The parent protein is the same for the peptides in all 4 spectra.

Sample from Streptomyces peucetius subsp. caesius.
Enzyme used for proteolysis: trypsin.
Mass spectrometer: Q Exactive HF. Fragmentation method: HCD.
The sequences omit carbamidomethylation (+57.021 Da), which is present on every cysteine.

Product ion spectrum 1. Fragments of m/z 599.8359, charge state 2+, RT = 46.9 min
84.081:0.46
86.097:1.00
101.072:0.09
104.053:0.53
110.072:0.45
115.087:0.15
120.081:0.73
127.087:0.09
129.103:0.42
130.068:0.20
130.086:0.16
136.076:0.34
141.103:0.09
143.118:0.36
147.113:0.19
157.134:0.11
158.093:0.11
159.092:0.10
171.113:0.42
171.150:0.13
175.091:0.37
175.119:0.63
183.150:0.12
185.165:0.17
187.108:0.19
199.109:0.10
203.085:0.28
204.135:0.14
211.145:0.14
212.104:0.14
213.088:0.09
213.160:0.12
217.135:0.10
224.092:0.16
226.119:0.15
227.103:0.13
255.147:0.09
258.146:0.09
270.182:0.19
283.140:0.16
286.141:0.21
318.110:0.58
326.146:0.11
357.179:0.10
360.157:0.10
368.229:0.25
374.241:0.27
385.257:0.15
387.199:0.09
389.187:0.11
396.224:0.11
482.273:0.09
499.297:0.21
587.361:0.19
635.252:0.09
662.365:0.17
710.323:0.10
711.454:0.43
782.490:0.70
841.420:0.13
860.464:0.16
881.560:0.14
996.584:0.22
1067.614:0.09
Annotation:
- 86.097: L/I immonium
- 104.053: M immonium
- 158.093: y1-NH3
- 175.091: a2
- 175.119: y1
- 203.085: b2
- 286.141: internal ADV
- 318.110: b3
- 357.179: internal ADVA
- 368.229: y3-NH3
- 385.257: y3
- 482.273: y4-NH3
- 499.297: y4
- 711.454: y6
- 782.490: y7
- 881.560: y8
- 996.584: y9
- 1067.614: y10
Proposed peptides:
1. MADVALVNPIR: firm, 99%

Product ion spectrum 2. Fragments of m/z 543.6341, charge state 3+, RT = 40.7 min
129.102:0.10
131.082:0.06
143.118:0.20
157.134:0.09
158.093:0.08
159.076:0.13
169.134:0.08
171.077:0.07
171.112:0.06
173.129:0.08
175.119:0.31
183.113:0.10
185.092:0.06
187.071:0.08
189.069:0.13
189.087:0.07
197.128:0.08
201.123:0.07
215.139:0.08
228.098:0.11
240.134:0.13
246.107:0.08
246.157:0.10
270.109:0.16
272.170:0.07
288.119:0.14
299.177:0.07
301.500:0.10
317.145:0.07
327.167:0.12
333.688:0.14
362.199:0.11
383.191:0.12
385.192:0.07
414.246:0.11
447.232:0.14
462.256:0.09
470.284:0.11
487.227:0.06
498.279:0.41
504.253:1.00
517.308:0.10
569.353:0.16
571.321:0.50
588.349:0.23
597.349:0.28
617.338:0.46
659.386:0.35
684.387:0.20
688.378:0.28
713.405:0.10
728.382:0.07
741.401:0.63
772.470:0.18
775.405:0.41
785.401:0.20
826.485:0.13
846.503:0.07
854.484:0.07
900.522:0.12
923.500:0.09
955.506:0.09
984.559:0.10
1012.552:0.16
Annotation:
- 131.082: internal SA-CO
- 143.118: internal GL-CO
- 158.093: y1-NH3
- 159.076: internal SA
- 171.112: internal GL
- 173.129: internal LS-CO
- 175.119: y1
- 183.113: internal LS-H2O
- 201.123: internal LS
- 246.157: y2
- 299.177: b7^2
- 333.688: b8-H2O^2
- 362.199: b9-H2O^2
- 385.192: b5
- 447.232: y4
- 462.256: b11-H2O^2
- 470.284: a6
- 487.227: y5-NH3
- 498.279: b6
- 504.253: y5
- 569.353: a7
- 597.349: b7
- 617.338: y6
- 684.387: b8
- 688.378: y7
- 713.405: a9
- 728.382: y17-NH3^2
- 741.401: b9
- 775.405: y8
- 826.485: a10
- 854.484: b10
- 923.500: b11-H2O
- 984.559: a12
- 1012.552: b12
Proposed peptides:
1. RGGGGLVSGLSAIGSNAR: firm, 99%

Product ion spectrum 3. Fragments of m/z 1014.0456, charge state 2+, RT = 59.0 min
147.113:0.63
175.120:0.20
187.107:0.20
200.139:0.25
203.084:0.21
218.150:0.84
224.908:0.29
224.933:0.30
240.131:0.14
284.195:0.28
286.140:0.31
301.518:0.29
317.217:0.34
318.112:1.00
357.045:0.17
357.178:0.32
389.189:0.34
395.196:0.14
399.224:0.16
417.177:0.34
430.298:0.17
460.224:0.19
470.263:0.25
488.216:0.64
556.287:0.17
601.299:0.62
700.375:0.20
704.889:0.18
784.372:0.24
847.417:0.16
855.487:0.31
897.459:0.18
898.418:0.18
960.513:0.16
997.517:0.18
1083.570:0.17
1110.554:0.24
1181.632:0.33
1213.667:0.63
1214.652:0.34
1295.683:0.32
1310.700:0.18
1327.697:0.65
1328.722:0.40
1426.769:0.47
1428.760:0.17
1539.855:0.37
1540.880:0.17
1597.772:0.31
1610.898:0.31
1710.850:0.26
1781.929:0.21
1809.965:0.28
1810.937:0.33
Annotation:
- 147.113: y1
- 200.139: y2-H2O
- 203.084: b2
- 218.150: y2
- 284.195: internal VAL
- 286.140: internal ADV
- 317.217: y3
- 318.112: b3
- 357.178: internal ADVA
- 399.224: internal DVAL
- 417.177: b4
- 430.298: y4
- 460.224: a5
- 488.216: b5
- 601.299: b6
- 700.375: b7
- 704.889: y13-H2O^2
- 847.417: b16-NH3^2
- 855.487: y16^2
- 1213.667: y11
- 1295.683: b12
- 1310.700: y12-NH3
- 1327.697: y12
- 1426.769: y13
- 1539.855: y14
- 1597.772: b15
- 1610.898: y15
- 1710.850: b16
- 1781.929: a17
- 1809.965: b17
Proposed peptides:
1. MADVALVNPIRDGMNLVAK: firm, 99%

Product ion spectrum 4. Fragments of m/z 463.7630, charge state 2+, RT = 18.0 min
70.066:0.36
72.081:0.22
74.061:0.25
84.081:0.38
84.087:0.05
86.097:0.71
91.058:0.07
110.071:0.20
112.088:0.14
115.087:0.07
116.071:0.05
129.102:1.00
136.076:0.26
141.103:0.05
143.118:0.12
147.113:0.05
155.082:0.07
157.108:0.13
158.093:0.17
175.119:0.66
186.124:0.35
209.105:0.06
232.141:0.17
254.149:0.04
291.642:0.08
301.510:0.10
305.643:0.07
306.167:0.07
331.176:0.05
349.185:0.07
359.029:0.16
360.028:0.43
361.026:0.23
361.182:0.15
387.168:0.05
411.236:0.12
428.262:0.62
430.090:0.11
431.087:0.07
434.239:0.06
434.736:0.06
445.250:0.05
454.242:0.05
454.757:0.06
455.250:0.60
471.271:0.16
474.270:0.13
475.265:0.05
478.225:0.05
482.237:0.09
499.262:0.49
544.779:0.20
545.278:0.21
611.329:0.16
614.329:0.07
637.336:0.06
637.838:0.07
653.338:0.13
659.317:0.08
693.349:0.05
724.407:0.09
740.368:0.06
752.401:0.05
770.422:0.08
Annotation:
- 70.066: P immonium
- 72.081: V immonium
- 112.088: R-NH3 immonium
- 157.108: y1-H2O
- 158.093: y1-NH3
- 175.119: y1
- 254.149: internal PGV
- 411.236: y4-NH3
- 428.262: y4
- 454.757: precursor-H2O^2
- 455.250: precursor-NH3^2
- 471.271: a5
- 482.237: b5-NH3
- 499.262: b5
- 614.329: y6
- 653.338: b7
- 724.407: a8
- 752.401: b8
- 770.422: y8
Proposed peptides:
1. RGVGEPGVR: firm, 99%
Another precursor seems to contribute: LGKYGKEHLEGR/3 at m/z 462.92, with y2 232.141, y3 361.182, y4 474.270, y5 611.329, y6 740.368

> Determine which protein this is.
Trehalose-6-phosphate synthase (OGH68_16450, A0ABY6I7E3).

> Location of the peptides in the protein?
RGGGGLVSGLSAIGSNAR (31-48), RGVGEPGVR (66-74), MADVALVNPIR (382-392), MADVALVNPIRDGMNLVAK (382-400).

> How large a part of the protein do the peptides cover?
9% (46 of 485 residues).